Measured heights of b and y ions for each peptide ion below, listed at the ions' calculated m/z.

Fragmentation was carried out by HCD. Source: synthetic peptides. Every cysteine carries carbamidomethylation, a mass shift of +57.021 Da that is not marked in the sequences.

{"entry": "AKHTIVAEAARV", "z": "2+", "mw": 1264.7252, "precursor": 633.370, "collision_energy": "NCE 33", "moz": [200.14, 274.19, 337.20, 345.22, 416.26, 438.25, 533.80, 545.30, 551.33, 574.83, 597.85, 616.34, 650.40, 715.41, 721.44, 828.49, 929.54], "i": [18, 1, 16, 2, 11, 15, 100, 10, 11, 8, 7, 39, 6, 65, 3, 56, 93], "label": ["b2", "y2", "b3", "y3", "y4", "b4", "y10++", "y5", "b5", "b11++", "y11++", "y6", "b6", "y7", "b7", "y8", "y9"]}

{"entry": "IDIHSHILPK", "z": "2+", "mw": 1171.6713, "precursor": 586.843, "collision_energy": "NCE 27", "moz": [147.11, 229.12, 244.17, 342.20, 357.25, 408.72, 416.25, 465.26, 470.33, 472.79, 479.26, 513.79, 530.30, 566.29, 607.39, 694.42, 703.35, 816.44, 831.48, 929.52, 944.57, 1059.59], "i": [8, 8, 100, 1, 14, 3, 27, 7, 3, 63, 10, 2, 20, 7, 6, 26, 13, 29, 15, 68, 3, 2], "label": ["y1", "b2", "y2", "b3", "y3", "b7++", "y7++", "b8++", "y4", "y8++", "b4", "b9++", "y9++", "b5", "y5", "y6", "b6", "b7", "y7", "b8", "y8", "y9"]}

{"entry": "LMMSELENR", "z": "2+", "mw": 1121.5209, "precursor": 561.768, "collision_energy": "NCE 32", "moz": [175.12, 245.13, 289.16, 376.17, 418.20, 439.71, 531.29, 660.33, 747.36, 878.40, 1009.44], "i": [14, 39, 11, 2, 9, 2, 19, 16, 63, 100, 20], "label": ["y1", "b2", "y2", "b3", "y3", "y7++", "y4", "y5", "y6", "y7", "y8"]}

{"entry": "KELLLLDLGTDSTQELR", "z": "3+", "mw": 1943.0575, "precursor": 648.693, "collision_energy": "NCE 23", "moz": [175.12, 258.14, 273.16, 288.20, 323.68, 355.74, 367.20, 371.23, 413.26, 417.25, 424.71, 469.80, 475.23, 484.31, 498.31, 503.74, 545.30, 548.83, 560.29, 597.40, 606.35, 617.80, 646.35, 649.86, 674.34, 700.39, 710.48, 730.88, 733.38, 764.42, 787.43, 825.51, 828.94, 848.41, 885.48, 908.49, 938.59, 949.46, 995.61, 1006.48, 1096.66, 1119.56, 1211.69, 1234.59, 1298.72], "i": [19, 3, 3, 20, 9, 5, 7, 10, 15, 26, 8, 11, 25, 25, 9, 22, 39, 15, 24, 49, 17, 10, 41, 11, 13, 2, 39, 5, 59, 3, 2, 100, 7, 67, 3, 2, 33, 30, 26, 55, 7, 4, 6, 4, 2], "label": ["y1", "b2", "y4++", "y2", "y5++", "b6++", "y6++", "b3", "b7++", "y3", "y7++", "b8++", "y8++", "b4", "b9++", "y9++", "y4", "b10++", "y10++", "b5", "b11++", "y11++", "y5", "b12++", "y12++", "b13++", "b6", "y13++", "y6", "b14++", "y14++", "b7", "b15++", "y7", "b16++", "y16++", "b8", "y8", "b9", "y9", "b10", "y10", "b11", "y11", "b12"]}

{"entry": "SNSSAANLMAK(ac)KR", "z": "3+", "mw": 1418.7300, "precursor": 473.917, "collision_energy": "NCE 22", "moz": [202.08, 289.11, 451.77, 487.28, 522.80, 544.36, 566.32, 609.83, 666.86, 675.40], "i": [24, 4, 4, 18, 47, 2, 35, 100, 5, 3], "label": ["b2", "b3", "y7++", "y8++", "y9++", "y4", "y10++", "y11++", "y12++", "y5"]}

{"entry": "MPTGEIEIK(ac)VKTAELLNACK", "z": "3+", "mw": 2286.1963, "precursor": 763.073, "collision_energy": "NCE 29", "moz": [147.11, 229.10, 307.14, 330.15, 378.18, 492.22, 516.21, 521.27, 574.31, 605.31, 623.84, 629.30, 685.37, 708.90, 718.39, 758.34, 765.44, 829.96, 847.43, 871.42, 886.50, 918.47, 951.02, 979.53, 1019.52, 1030.06, 1041.53, 1078.59, 1140.60, 1147.61, 1246.68, 1416.79], "i": [16, 15, 26, 23, 11, 18, 5, 4, 14, 14, 3, 5, 3, 19, 19, 5, 28, 26, 12, 4, 45, 23, 12, 70, 39, 100, 12, 75, 5, 20, 14, 10], "label": ["y1", "b2", "y2", "b3", "y3", "y4", "b5", "b9++", "y10++", "y5", "y11++", "b6", "b12++", "y12++", "y6", "b7", "y13++", "y14++", "y7", "b8", "y15++", "y8", "y16++", "y17++", "y9", "y18++", "b9", "y19++", "b10", "y10", "y11", "y12"]}

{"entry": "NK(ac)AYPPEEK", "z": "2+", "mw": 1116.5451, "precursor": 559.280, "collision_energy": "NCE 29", "moz": [147.11, 276.16, 285.16, 356.19, 502.25, 519.26, 599.30, 762.37, 833.40], "i": [4, 6, 59, 32, 17, 5, 100, 32, 42], "label": ["y1", "y2", "b2", "b3", "y4", "b4", "y5", "y6", "y7"]}

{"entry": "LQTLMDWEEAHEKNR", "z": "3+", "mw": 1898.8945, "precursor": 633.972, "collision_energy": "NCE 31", "moz": [175.12, 242.15, 289.16, 343.20, 377.70, 417.26, 442.22, 506.74, 546.30, 599.78, 657.30, 683.36, 722.82, 754.40, 779.36, 829.88, 883.44, 893.91, 1012.48, 1198.56, 1313.59, 1444.63], "i": [17, 46, 6, 14, 4, 13, 4, 6, 13, 39, 34, 17, 56, 14, 29, 100, 14, 3, 14, 7, 9, 5], "label": ["y1", "b2", "y2", "b3", "y6++", "y3", "y7++", "y8++", "y4", "y9++", "y10++", "y5", "y11++", "y6", "y12++", "y13++", "y7", "y14++", "y8", "y9", "y10", "y11"]}

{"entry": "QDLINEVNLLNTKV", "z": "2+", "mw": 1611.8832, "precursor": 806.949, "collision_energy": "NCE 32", "moz": [244.09, 246.18, 347.23, 357.18, 461.27, 470.26, 574.36, 584.30, 687.44, 713.35, 748.41, 801.48, 812.41, 900.55, 926.46, 1029.59, 1039.54, 1143.64, 1256.72, 1369.80, 1484.83], "i": [85, 24, 15, 100, 41, 13, 26, 5, 13, 4, 2, 32, 2, 26, 3, 17, 3, 65, 20, 9, 3], "label": ["b2", "y2", "y3", "b3", "y4", "b4", "y5", "b5", "y6", "b6", "b13++", "y7", "b7", "y8", "b8", "y9", "b9", "y10", "y11", "y12", "y13"]}